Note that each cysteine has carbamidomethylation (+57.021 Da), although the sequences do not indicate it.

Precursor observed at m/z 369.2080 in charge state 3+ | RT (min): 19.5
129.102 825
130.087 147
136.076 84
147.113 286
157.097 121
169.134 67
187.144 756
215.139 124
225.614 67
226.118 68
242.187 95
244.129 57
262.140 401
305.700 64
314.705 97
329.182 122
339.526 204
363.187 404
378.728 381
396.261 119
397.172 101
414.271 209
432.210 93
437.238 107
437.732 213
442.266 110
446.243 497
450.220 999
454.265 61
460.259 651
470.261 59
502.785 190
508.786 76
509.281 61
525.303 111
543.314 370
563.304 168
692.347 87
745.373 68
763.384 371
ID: TLKAELSTDK (99%)
Elemental formula: C47H84N12O18 | Mass error: -0.4 ppm | Share of listed intensity explained: 77% | Backbone bonds with an ion: 9 of 9 | Order not shown by the fragments: none
Peak labels: y4 = 450.220, y1-18 = 129.102, a2 = 187.144, y8^2+ = 446.243, y3 = 363.187, y2 = 262.140, y7 = 763.384, b5 = 543.314, y1 = 147.113, y8-17^2+ = 437.732, b4 = 414.271, y9^2+ = 502.785, y5 = 563.304, y1-17 = 130.087, b2 = 215.139, internal KAE = 329.182, b4-18 = 396.261, b5-18 = 525.303, internal LKAE = 442.266, y8-18^2+ = 437.238, internal LK = 242.187, y4-18 = 432.210, y6 = 692.347, y7-18 = 745.373, y4^2+ = 225.614, y2-18 = 244.129

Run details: Sample details: run type: standard. Fragmentation was done with HCD. Material: synthetic peptides.